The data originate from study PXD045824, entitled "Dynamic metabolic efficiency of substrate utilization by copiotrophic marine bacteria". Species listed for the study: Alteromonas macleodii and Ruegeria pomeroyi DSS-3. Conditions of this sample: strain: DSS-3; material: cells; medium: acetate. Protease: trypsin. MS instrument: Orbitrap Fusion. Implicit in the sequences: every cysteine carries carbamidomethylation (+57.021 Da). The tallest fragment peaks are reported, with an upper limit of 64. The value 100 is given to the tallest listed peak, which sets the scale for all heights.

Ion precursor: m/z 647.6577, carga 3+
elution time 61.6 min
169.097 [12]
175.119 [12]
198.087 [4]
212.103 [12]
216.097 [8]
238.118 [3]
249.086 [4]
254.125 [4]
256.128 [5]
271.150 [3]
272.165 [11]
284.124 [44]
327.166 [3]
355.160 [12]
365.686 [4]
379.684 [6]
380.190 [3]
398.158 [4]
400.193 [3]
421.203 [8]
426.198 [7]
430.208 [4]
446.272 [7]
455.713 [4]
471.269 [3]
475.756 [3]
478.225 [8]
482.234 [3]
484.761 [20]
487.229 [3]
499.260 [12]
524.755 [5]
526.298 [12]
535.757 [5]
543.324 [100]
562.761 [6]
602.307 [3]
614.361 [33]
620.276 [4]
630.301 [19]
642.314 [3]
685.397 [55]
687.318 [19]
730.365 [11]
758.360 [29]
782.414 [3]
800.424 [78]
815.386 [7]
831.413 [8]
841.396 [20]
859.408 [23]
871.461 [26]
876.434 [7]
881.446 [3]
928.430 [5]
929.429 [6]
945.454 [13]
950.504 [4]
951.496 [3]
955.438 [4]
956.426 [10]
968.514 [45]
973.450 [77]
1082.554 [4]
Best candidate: NREVMGATNPADAAPGTIR (prob. 99%)
Modified residues: none
Elemental formula: C79H133N27O28S
Precursor mass error: -1.1 ppm
Matched intensity: 94%
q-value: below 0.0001
From protein: Nucleoside diphosphate kinase (ndk, Q5LQP4)
Location: 86-104
Measured neutral mass: 1939.951 Da
Stretches of unproven order: N1-R2, G16-I18
Assigned peaks:
169.097  int. PA
175.119  y1
198.087  int. TN-H2O
212.103  int. NP
216.097  int. TN
238.118  int. PGT-H2O
254.125  b2-NH3
256.128  int. PGT
271.150  b2
272.165  y5^2+
284.124  int. PAD
327.166  int. APGT
355.160  int. PADA
379.684  b7^2+
400.193  b3
421.203  b8-H2O^2+
426.198  int. PADAA
430.208  b8^2+
446.272  y4
471.269  a4
475.756  y10-H2O^2+
478.225  b9-H2O^2+
482.234  b4-NH3
484.761  y10^2+
487.229  b9^2+
499.260  b4
526.298  y5-NH3
535.757  b10^2+
543.324  y5
562.761  b11-NH3^2+
602.307  a5
614.361  y6
620.276  b12-NH3^2+
630.301  b5
685.397  y7
687.318  b6
730.365  a7
758.360  b7
782.414  y8-H2O
800.424  y8
831.413  a8
841.396  b8-H2O
859.408  b8
871.461  y9
945.454  a9
950.504  y10-H2O
951.496  y10-NH3
955.438  b9-H2O
956.426  b9-NH3
968.514  y10
973.450  b9
1082.554  y11